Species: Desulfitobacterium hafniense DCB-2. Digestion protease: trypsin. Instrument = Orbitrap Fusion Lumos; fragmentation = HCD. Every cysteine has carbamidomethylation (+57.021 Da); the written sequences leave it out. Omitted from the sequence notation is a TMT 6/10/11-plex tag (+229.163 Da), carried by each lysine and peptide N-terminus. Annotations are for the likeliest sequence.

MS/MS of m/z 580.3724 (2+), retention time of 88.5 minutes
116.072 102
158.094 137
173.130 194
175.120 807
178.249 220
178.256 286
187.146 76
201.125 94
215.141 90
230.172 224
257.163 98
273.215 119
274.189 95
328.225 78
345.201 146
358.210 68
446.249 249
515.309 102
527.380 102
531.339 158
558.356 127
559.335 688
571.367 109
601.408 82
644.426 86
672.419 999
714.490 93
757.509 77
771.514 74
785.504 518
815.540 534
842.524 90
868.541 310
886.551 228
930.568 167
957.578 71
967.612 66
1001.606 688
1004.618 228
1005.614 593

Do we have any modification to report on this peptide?
None to report.

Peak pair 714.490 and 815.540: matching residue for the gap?
It works out to 101.050, which fits threonine (T) (residue mass 101.048).

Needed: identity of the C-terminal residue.
R, that is, arginine.

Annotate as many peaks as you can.
- 158.094: y1-NH3
- 173.130: internal TV-CO
- 175.120: y1
- 187.146: internal TI-CO
- 201.125: internal TV
- 215.141: internal TI
- 230.172: intact tag
- 257.163: y2-NH3
- 274.189: y2
- 328.225: internal TIL
- 345.201: b1
- 358.210: y3-NH3
- 446.249: b2
- 531.339: a3
- 559.335: b3
- 571.367: parent-H2O^2
- 601.408: y5
- 644.426: a4
- 672.419: b4
- 714.490: y6
- 757.509: a5
- 785.504: b5
- 815.540: y7
- 868.541: b6-H2O
- 886.551: b6
- 967.612: b7-H2O

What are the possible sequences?
1. DTILLTVR - confident

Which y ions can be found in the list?
y1, y2, y5, y6 and y7.